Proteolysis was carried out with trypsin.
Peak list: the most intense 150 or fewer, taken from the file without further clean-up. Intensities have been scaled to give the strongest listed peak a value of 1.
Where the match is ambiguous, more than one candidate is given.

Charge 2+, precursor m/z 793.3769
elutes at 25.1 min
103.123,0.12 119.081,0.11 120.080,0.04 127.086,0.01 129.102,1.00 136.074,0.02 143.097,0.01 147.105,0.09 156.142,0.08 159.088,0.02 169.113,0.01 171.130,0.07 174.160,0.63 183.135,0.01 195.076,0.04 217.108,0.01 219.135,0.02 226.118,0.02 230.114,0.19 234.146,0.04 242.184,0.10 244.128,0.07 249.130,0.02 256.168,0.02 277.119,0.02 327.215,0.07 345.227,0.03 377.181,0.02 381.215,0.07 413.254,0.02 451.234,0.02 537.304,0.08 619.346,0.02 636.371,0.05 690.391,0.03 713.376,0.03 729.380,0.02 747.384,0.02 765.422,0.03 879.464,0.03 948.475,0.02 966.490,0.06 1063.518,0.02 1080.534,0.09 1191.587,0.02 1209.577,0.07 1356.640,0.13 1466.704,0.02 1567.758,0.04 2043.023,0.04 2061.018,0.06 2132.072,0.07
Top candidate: TQFENSNEVGVFSK (very high)
Modified residues: none
Calculated monoisotopic mass: 1584.7420 Da
Explained intensity: 51%
Bonds covered: 10 of 13
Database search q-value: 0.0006
Residues whose order the peaks leave open: T1-Q2, G10-V11, S13-K14
Fragment assignments: 234.146 [y2], 381.215 [y3], 537.304 [y5], 636.371 [y6], 765.422 [y7], 879.464 [y8], 966.490 [y9], 1080.534 [y10], 1209.577 [y11], 1356.640 [y12], 230.114 [b2], 377.181 [b3], 129.102 [y1-18], 619.346 [y6-17], 948.475 [y9-18], 1063.518 [y10-17], 1466.704 [y13-18], 256.168 [int. VGV], 120.080 [imm. F]